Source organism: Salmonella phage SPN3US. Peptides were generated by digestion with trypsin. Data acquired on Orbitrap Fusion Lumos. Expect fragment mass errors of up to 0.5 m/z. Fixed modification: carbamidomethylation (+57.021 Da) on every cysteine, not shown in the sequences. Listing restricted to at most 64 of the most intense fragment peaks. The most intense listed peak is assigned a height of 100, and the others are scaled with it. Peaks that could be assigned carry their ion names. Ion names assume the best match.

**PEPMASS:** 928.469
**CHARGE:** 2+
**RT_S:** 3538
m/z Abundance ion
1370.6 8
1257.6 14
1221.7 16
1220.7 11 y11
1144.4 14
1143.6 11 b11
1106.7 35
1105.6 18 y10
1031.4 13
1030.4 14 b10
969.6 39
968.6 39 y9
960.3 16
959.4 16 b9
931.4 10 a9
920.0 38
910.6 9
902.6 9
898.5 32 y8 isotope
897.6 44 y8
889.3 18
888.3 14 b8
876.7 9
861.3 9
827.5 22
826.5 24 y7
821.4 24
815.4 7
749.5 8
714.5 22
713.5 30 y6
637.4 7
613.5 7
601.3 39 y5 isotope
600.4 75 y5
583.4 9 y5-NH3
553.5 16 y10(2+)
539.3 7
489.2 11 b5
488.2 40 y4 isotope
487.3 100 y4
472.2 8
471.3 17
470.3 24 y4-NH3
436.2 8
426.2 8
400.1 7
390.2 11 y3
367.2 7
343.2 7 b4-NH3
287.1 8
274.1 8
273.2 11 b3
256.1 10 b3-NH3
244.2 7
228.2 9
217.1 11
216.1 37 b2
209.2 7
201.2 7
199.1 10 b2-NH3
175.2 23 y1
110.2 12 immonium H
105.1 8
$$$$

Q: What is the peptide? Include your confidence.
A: SQGSEFDHAALILPSQR
Match confidence: very high

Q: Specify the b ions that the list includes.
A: b2, b3, b5, b8, b9, b10 and b11.